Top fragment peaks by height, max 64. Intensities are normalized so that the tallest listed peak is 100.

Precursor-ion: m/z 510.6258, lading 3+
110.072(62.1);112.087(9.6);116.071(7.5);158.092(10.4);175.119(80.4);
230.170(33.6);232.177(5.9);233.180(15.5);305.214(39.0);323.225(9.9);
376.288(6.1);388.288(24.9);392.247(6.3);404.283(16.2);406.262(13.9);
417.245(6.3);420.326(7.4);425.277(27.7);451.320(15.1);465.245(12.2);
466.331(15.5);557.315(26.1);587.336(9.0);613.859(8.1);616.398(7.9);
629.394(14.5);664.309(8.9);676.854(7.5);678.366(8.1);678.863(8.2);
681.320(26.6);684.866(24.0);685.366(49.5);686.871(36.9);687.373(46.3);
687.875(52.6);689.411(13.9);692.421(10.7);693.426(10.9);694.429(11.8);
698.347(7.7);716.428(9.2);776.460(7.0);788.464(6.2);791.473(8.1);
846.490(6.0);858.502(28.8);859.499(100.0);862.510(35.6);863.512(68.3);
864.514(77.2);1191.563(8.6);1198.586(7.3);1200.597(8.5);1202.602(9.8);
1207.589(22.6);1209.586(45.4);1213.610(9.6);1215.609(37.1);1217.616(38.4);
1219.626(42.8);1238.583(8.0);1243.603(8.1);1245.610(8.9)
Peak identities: {"y1": 175.12, "tag ion": 305.21, "y4²⁺": 425.28, "b3": 681.32, "b4²⁺": 557.32, "b1": 465.25, "y1-NH3": 158.09, "immonium R-NH3": 112.09, "b5²⁺": 613.86, "y3": 417.25}
Best hit: [+304.2071]-C[+57.0215]TDK[+304.2071]LER 90%
Intensity explained: 17%; Bond coverage: 5 of 6; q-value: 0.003; Protein match: DnaJ homolog subfamily C member 13 (DNAJC13, O75165); Location: 904-910; Precursor neutral mass: 1528.856 Da

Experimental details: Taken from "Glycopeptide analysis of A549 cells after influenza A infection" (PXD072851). Experimental condition: organism: Homo sapiens; influenza A virus; strain: A549; material: cells; fraction: F14. Protease: trypsin. Spectra were acquired by HCD fragmentation.